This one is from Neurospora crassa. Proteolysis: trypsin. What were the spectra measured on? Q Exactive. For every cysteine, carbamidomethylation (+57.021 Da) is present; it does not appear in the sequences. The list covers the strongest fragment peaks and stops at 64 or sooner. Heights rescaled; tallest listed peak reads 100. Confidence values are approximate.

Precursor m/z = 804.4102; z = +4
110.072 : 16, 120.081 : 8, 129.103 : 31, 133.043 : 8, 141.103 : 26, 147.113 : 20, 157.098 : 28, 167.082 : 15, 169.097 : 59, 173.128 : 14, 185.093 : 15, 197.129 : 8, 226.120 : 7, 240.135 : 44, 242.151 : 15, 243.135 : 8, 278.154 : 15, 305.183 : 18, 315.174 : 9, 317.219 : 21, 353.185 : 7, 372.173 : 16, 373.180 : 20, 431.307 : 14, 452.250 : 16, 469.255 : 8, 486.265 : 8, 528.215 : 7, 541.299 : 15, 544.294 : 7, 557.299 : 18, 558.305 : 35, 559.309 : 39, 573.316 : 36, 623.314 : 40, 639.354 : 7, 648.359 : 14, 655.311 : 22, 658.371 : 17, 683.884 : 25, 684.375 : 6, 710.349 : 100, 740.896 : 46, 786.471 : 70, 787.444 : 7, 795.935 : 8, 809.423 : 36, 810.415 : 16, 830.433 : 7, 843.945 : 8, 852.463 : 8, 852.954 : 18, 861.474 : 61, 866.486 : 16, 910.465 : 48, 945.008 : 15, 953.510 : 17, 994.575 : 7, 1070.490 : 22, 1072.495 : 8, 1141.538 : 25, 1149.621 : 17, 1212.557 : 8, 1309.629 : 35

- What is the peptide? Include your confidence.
  AGLPPHPPVKPTTATAANPSPAACTVSGNFGTK
Assignment confidence: firm, 99%

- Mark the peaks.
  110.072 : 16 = imm H, 120.081 : 8 = imm F, 129.103 : 31 = y1-H2O, 133.043 : 8 = imm C(cam), 141.103 : 26 = int(PA-CO), 147.113 : 20 = y1, 157.098 : 28 = int(PS-CO), 167.082 : 15 = int(PS-H2O), 169.097 : 59 = int(PA), 173.128 : 14 = unassigned, 185.093 : 15 = int(PS), 197.129 : 8 = int(PV), 226.120 : 7 = unassigned, 240.135 : 44 = int(PAA), 242.151 : 15 = b3, 243.135 : 8 = unassigned, 278.154 : 15 = b6-H2O++, 305.183 : 18 = y3, 315.174 : 9 = unassigned, 317.219 : 21 = unassigned, 353.185 : 7 = int(PSPA), 372.173 : 16 = unassigned, 373.180 : 20 = unassigned, 431.307 : 14 = unassigned, 452.250 : 16 = y4, 469.255 : 8 = unassigned, 486.265 : 8 = unassigned, 528.215 : 7 = unassigned, 541.299 : 15 = unassigned, 544.294 : 7 = unassigned, 557.299 : 18 = unassigned, 558.305 : 35 = unassigned, 559.309 : 39 = unassigned, 573.316 : 36 = b6, 623.314 : 40 = y6, 639.354 : 7 = unassigned, 648.359 : 14 = unassigned, 655.311 : 22 = y13++, 658.371 : 17 = unassigned, 683.884 : 25 = unassigned, 684.375 : 6 = unassigned, 710.349 : 100 = y7, 740.896 : 46 = unassigned, 786.471 : 70 = unassigned, 787.444 : 7 = unassigned, 795.935 : 8 = b17-NH3++, 809.423 : 36 = y8, 810.415 : 16 = unassigned, 830.433 : 7 = unassigned, 843.945 : 8 = unassigned, 852.463 : 8 = b18-H2O++, 852.954 : 18 = b18-NH3++, 861.474 : 61 = b18++, 866.486 : 16 = b9, 910.465 : 48 = y9, 945.008 : 15 = b20-NH3++, 953.510 : 17 = b20++, 994.575 : 7 = b10, 1070.490 : 22 = y10, 1072.495 : 8 = unassigned, 1141.538 : 25 = y11, 1149.621 : 17 = unassigned, 1212.557 : 8 = y12, 1309.629 : 35 = y13

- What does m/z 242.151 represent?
  m/z: 242.151 | Ion: b3 | Description: the first 3 residues (AGL), charge 1+

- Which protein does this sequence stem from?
  5-aminolevulinate synthase, mitochondrial (alv-1, Q7RVY5), residues 102 to 134.